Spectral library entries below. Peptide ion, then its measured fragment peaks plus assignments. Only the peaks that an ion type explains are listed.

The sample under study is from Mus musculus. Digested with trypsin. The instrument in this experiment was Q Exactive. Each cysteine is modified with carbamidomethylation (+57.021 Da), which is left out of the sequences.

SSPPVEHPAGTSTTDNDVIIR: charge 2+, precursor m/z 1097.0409
- 110.072,7 (immonium H)
- 175.119,22 (y1)
- 235.118,7 (internal HP)
- 254.113,7 (b3-H2O)
- 267.108,4 (internal EH)
- 294.181,12 (internal PPV)
- 369.176,5 (b4)
- 401.282,4 (y3)
- 423.223,27 (internal PPVE)
- 500.355,24 (y4)
- 560.282,29 (internal PPVEH)
- 567.293,4 (y10^2+)
- 579.276,8 (b6-H2O)
- 597.287,13 (b6)
- 706.351,19 (a7)
- 729.426,19 (y6)
- 734.347,38 (b7)
- 789.897,13 (y15-H2O^2+)
- 798.904,14 (y15^2+)
- 902.446,4 (b9)
- 1001.007,7 (y19-H2O^2+)
- 1010.010,96 (y19^2+)
- 1088.037,13 (p-H2O^2+)
- 1234.619,4 (y11)
- 1291.642,12 (y12)
- 1362.682,10 (y13)
- 1441.725,4 (y14-H2O)
- 1442.714,4 (y14-NH3)
- 1459.737,100 (y14)
- 1464.662,4 (b15)
- 1596.798,17 (y15)
- 1693.741,4 (b17)
- 1725.836,6 (y16)
- 1921.963,6 (y18)
Assignment confidence: 0.99

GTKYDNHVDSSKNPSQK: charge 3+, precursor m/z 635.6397
- 110.071,20 (immonium H)
- 129.102,100 (y1-H2O)
- 130.087,6 (y1-NH3)
- 131.081,13 (a2)
- 147.113,11 (y1)
- 159.076,9 (b2)
- 230.149,5 (internal TK)
- 252.109,5 (internal NH)
- 257.160,4 (y2-H2O)
- 258.144,9 (y2-NH3)
- 269.160,6 (b3-H2O)
- 275.171,6 (y2)
- 287.171,3 (b3)
- 313.151,3 (internal PSQ)
- 362.203,4 (y3)
- 408.685,24 (b7^2+)
- 432.225,3 (b4-H2O)
- 438.234,4 (y8^2+)
- 441.245,3 (y4-H2O)
- 450.234,4 (b4)
- 458.218,4 (b8^2+)
- 459.256,28 (y4)
- 515.732,5 (b9^2+)
- 530.198,4 (internal YDNH)
- 545.276,5 (y10^2+)
- 565.262,6 (b5)
- 573.300,8 (y5)
- 582.952,11 (y15^3+)
- 613.808,5 (y11^2+)
- 616.637,3 (y16^3+)
- 629.639,8 (p-H2O^3+)
- 658.293,5 (b12-NH3^2+)
- 662.316,4 (y12-NH3^2+)
- 670.830,9 (y12^2+)
- 679.302,7 (b6)
- 701.398,4 (y6)
- 714.828,3 (b13-H2O^2+)
- 719.831,4 (y13-NH3^2+)
- 723.836,4 (b13^2+)
- 728.343,10 (y13^2+)
- 788.423,4 (y7)
- 800.871,6 (y14-H2O^2+)
- 801.365,11 (y14-NH3^2+)
- 809.875,32 (y14^2+)
- 816.366,13 (b7)
- 865.413,3 (y15-NH3^2+)
- 873.923,10 (y15^2+)
- 875.453,12 (y8)
- 972.468,3 (y9-H2O)
- 973.468,3 (y9-H2O isotope)
- 990.484,33 (y9)
- 1089.555,9 (y10)
Assignment confidence: 0.99

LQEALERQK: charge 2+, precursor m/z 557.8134
- 101.071,18 (immonium Q)
- 112.087,15 (immonium R-NH3)
- 129.102,100 (y1-H2O)
- 130.087,18 (y1-NH3)
- 147.113,33 (y1)
- 225.123,26 (b2-NH3)
- 242.149,69 (b2)
- 328.198,29 (y5-H2O^2+)
- 371.192,16 (b3)
- 431.271,14 (y3)
- 492.266,19 (y8-H2O^2+)
- 492.763,45 (y8-NH3^2+)
- 501.270,21 (y8^2+)
- 549.305,17 (p-NH3^2+)
- 560.312,18 (y4)
- 673.401,26 (y5)
- 744.436,40 (y6)
- 856.450,14 (y7-NH3)
- 873.477,95 (y7)
Assignment confidence: 0.99

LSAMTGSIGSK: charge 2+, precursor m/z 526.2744
- 104.053,17 (immonium M)
- 129.102,46 (y1-H2O)
- 130.086,14 (y1-NH3)
- 131.081,11 (internal SA-CO)
- 147.113,24 (y1)
- 159.076,12 (internal SA)
- 171.113,6 (internal IG)
- 173.128,87 (a2)
- 175.089,15 (internal AM-CO)
- 183.113,58 (b2-H2O)
- 201.123,56 (b2)
- 203.085,8 (internal AM)
- 216.134,3 (y2-H2O)
- 233.095,6 (internal MT)
- 234.144,11 (y2)
- 254.149,59 (b3-H2O)
- 272.159,20 (b3)
- 291.166,47 (y3)
- 381.693,3 (y8-H2O^2+)
- 404.250,19 (y4)
- 417.211,9 (y9-H2O^2+)
- 548.303,48 (y6)
- 631.338,8 (y7-H2O)
- 649.351,100 (y7)
- 762.373,7 (y8-H2O)
- 780.390,51 (y8)
- 833.417,8 (y9-H2O)
- 851.429,67 (y9)
- 920.451,8 (y10-H2O)
- 938.461,63 (y10)
Assignment confidence: 0.99

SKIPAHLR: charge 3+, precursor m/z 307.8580
- 110.071,24 (immonium H)
- 112.087,2 (immonium R-NH3)
- 141.102,12 (internal PA-CO)
- 169.097,7 (internal PA)
- 175.119,21 (y1)
- 183.149,3 (internal IP-CO)
- 198.124,5 (b2-H2O)
- 199.108,3 (b2-NH3)
- 211.144,3 (internal IP)
- 213.134,21 (y3^2+)
- 216.134,14 (b2)
- 223.155,2 (internal HL-CO)
- 248.653,4 (y4^2+)
- 251.149,3 (internal HL)
- 271.177,3 (y2-NH3)
- 288.203,22 (y2)
- 297.179,100 (y5^2+)
- 306.157,4 (internal PAH)
- 311.208,5 (b3-H2O)
- 329.217,10 (b3)
- 353.720,10 (y6^2+)
- 408.235,3 (y3-NH3)
- 425.261,28 (y3)
- 496.298,31 (y4)
- 576.323,3 (y5-NH3)
- 593.351,45 (y5)
Assignment confidence: 0.99